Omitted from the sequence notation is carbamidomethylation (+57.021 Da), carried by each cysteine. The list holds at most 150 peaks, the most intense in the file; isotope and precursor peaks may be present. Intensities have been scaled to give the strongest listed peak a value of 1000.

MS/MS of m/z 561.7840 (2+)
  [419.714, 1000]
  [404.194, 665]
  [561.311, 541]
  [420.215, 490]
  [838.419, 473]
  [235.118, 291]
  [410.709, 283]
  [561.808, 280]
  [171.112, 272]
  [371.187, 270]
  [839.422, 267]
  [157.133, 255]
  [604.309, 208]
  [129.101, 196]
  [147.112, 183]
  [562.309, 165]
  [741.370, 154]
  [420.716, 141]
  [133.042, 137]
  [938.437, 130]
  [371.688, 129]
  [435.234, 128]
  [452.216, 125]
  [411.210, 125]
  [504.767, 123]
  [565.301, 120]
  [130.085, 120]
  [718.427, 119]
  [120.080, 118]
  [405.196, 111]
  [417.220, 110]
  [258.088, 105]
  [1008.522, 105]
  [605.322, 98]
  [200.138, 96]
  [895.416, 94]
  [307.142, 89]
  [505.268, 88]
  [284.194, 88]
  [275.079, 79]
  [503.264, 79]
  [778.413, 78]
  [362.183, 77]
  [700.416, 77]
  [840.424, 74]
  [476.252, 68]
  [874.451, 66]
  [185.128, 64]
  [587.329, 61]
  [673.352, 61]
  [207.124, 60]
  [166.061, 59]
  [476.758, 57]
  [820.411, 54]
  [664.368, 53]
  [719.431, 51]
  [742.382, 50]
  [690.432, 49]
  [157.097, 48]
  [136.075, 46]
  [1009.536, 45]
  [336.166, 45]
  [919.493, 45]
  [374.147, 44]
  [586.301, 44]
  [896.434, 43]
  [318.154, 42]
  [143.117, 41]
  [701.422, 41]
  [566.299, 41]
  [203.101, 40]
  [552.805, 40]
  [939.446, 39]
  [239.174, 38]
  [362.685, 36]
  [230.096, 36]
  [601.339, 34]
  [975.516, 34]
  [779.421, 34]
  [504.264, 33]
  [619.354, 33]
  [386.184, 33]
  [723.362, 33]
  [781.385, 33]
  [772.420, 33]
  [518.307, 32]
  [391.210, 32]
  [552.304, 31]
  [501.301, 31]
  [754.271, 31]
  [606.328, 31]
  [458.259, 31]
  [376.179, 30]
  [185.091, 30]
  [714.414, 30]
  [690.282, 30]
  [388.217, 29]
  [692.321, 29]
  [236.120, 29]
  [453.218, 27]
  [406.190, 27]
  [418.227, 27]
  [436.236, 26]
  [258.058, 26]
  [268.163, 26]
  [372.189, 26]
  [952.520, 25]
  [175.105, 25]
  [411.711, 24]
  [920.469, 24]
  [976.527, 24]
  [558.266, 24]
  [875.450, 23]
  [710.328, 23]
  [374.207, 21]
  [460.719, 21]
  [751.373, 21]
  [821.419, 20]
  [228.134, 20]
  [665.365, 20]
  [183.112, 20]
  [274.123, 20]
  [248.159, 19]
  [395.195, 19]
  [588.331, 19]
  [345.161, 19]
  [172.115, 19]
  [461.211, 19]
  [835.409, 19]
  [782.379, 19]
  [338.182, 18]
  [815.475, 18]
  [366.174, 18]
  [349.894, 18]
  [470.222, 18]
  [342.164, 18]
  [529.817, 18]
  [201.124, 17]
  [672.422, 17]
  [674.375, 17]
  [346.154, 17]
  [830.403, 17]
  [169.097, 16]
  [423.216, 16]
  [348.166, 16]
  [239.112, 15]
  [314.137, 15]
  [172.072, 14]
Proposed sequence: AICNVIGM[Oxidation]TK (90%)
Matched intensity: 15% | Protein: Splicing factor 3B subunit 1 domain-containing protein (sftb-1, G5EEQ8) | Residues whose order the peaks leave open: A1-I2
Fragment assignments:
y1: 147.112
y2: 248.159
y3: 395.195
y4: 452.216
y5: 565.301
y6: 664.368
y7: 778.413
y8: 938.437
b2: 185.128
b3: 345.161
b5: 558.266
y1-H2O: 129.101
y1-NH3: 130.085
y4-CH4SO: 388.217
y5-CH4SO: 501.301
y7-CH4SO: 714.414
y8-H2O++: 460.719
y8-NH3++: 461.211
a2: 157.133
immonium C(cam): 133.042
y4 isotope: 453.218
y5 isotope: 566.299
y6 isotope: 665.365
y7 isotope: 779.421
y8 isotope: 939.446

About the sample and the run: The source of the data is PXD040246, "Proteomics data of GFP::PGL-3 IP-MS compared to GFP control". The sample under study is from Caenorhabditis elegans. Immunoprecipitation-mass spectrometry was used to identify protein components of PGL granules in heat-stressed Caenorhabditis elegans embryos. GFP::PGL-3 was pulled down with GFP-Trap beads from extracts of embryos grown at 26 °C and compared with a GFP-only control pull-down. Recorded for this sample: material: embryos; treatment: heat stress (26 °C); extract: GFP-Trap immunoprecipitation. Protein cleavage by trypsin. Measured on Orbitrap Exploris 480 (HCD).